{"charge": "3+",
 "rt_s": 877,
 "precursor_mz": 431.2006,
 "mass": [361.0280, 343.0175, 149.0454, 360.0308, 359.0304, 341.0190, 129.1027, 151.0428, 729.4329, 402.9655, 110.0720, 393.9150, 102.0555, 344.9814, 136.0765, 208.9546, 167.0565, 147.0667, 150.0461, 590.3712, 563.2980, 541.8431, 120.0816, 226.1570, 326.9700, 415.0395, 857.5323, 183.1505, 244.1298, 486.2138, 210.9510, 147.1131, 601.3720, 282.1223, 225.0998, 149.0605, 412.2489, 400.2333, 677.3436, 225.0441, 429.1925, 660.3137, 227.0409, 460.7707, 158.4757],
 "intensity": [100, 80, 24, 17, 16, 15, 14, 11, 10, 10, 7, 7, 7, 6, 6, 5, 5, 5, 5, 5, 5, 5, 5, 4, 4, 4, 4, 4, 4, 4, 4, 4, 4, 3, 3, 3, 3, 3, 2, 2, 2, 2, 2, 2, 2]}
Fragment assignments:
y2 +PQ	244.1298
y3 +R	400.2333
y4 +Y	563.2980
y5 +N	677.3436
b2 +HS	225.0998
b3 +G	282.1223
b4 +F	429.1925
b5 +G	486.2138
y5-17	660.3137
imm(E)	102.0555
imm(H)	110.0720
imm(F)	120.0816
imm(Y)	136.0765
Rank 1: HSGFGENYRPQ (90%)
Calculated mass: 1290.5741 Da | Bond coverage: 8 of 10 | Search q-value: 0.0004 | Taxon: Saccharomyces cerevisiae | Observed mass: 1290.580 Da | Termini: one end was not made by the enzyme | Residues whose order the peaks leave open: H1-S2, P10-Q11

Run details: The sample was taken from Saccharomyces cerevisiae. Percoll-gradient purified mitochondria from YPGlyA-grown cells, guanidine lysis, acetone precipitation, tryptic digestion; Evosep One with Orbitrap Exploris 480, DDA positive mode; searches include phosphoadenosine (HKSTY) and phosphorylation variable modifications. Experimental condition: material: mitochondria; genotype: wild type; method: Orbitrap Exploris 480, DDA positive mode. The digesting enzyme was trypsin. Frag. method: HCD.